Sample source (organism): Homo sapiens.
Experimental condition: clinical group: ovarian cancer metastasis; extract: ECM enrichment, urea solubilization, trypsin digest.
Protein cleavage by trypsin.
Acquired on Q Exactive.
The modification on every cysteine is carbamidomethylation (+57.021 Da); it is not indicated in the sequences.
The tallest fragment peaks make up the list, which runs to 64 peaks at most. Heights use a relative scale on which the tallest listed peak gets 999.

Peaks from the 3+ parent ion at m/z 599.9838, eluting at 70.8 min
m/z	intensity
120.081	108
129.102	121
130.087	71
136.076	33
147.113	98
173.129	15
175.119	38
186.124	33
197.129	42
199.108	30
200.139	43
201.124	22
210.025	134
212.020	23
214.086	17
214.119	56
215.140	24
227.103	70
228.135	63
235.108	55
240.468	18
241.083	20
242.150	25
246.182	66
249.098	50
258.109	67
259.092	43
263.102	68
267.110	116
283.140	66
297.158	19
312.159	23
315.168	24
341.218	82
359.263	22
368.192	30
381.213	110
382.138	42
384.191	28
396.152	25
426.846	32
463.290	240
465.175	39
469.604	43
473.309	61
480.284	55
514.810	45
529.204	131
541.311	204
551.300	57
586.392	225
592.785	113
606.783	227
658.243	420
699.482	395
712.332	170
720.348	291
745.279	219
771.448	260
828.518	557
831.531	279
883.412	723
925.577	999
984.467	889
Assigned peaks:
y1	147.11
y2	246.18
y3	359.26
y4	473.31
y5	586.39
y6	699.48
y7	828.52
y8	925.58
y8 2+	463.29
y12 3+	469.60
b2	263.10
b4	529.20
b5	658.24
b6	745.28
b10 2+	606.78
b12 2+	720.35
y1-H2O	129.10
y1-NH3	130.09
a2	235.11
int PE-CO	199.11
int LN-CO	200.14
int PE	227.10
int LN	228.14
int EH-H2O	249.10
int EH	267.11
int ILN	341.22
int DEH	382.14
int EHQ(+0.98)	396.15
immonium F	120.08
Ranking:
1) FDEHQ(+0.98)SKPEILNLVK, probability 0.98
PTMs: deamidation on Q5 | Calculated monoisotopic mass: 1796.9309 Da | Source protein: Collagen alpha-3(VI) chain (COL6A3, P12111) | Protein's organism: Homo sapiens | Measured neutral mass: 1796.930 Da